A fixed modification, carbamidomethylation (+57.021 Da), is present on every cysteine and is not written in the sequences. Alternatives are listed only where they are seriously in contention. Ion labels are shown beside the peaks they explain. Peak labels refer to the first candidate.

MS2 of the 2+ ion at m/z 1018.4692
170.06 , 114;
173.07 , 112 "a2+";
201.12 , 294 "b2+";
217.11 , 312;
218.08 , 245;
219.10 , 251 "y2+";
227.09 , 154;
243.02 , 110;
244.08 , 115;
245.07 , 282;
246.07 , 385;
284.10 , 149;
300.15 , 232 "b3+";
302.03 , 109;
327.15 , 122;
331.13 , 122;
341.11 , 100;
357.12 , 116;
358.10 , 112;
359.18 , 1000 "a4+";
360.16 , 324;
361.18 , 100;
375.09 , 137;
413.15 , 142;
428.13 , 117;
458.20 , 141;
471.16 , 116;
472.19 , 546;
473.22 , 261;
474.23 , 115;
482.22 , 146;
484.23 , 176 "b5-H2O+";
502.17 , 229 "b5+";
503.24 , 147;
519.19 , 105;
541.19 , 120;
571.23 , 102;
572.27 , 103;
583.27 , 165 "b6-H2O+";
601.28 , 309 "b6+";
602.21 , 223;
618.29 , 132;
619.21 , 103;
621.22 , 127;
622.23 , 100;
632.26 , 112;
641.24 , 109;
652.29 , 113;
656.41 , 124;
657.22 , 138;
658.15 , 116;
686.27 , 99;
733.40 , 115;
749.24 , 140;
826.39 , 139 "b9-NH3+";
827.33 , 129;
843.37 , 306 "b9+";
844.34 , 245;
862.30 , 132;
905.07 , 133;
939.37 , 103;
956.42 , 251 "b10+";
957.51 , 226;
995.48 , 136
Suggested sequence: AEVSDVGNAILDGADCVMLS (90%)
Modified residues: only the fixed ones
Bond coverage: 7 of 19
Observed mass: 2034.924 Da
Stretches of unproven order: A1-E2, S4-D5, G7-A9, L11-M18, L19-S20

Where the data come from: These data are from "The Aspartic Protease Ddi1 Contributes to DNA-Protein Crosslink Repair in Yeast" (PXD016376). Species of origin: Saccharomyces cerevisiae. Recorded for this sample: material: chromatin fraction. Digestion: trypsin. Spectra were acquired by HCD fragmentation; the instrument was Orbitrap Fusion. MS2 resolution: low (0.5 m/z tolerance).